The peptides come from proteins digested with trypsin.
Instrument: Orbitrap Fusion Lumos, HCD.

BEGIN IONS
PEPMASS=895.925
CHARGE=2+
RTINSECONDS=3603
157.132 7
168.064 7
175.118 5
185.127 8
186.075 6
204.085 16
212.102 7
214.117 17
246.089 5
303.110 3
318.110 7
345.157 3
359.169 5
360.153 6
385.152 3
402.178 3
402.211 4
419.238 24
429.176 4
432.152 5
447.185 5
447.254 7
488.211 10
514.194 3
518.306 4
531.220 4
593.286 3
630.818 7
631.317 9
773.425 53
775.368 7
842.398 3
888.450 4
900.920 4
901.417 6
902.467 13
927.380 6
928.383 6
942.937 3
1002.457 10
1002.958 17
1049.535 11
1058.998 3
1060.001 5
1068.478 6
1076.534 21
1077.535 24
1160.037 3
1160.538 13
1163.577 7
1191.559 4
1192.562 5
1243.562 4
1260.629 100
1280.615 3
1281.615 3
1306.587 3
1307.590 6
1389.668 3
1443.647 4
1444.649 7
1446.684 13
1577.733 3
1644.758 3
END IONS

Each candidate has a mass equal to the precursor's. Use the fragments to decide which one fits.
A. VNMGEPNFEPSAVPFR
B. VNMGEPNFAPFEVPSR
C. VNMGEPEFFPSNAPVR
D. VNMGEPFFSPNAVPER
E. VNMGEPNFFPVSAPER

(A)

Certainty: 99%
Peaks accounted for:
m/z 175.118: y1
m/z 212.102: int PN
m/z 214.117: b2
m/z 246.089: int NM
m/z 303.110: int NMG
m/z 318.110: int MGE
m/z 345.157: b3
m/z 359.169: int PNF
m/z 385.152: b4-NH3
m/z 402.178: b4
m/z 402.211: y3-NH3
m/z 419.238: y3
m/z 432.152: int NMGE
m/z 488.211: int EPNF
m/z 514.194: b5-NH3
m/z 518.306: y4
m/z 531.220: b5
m/z 630.818: y11^2+
m/z 631.317: y11^2+ isotope
m/z 773.425: y7
m/z 902.467: y8
m/z 1049.535: y9
m/z 1163.577: y10
m/z 1260.629: y11
m/z 1389.668: y12
m/z 1446.684: y13
m/z 1577.733: y14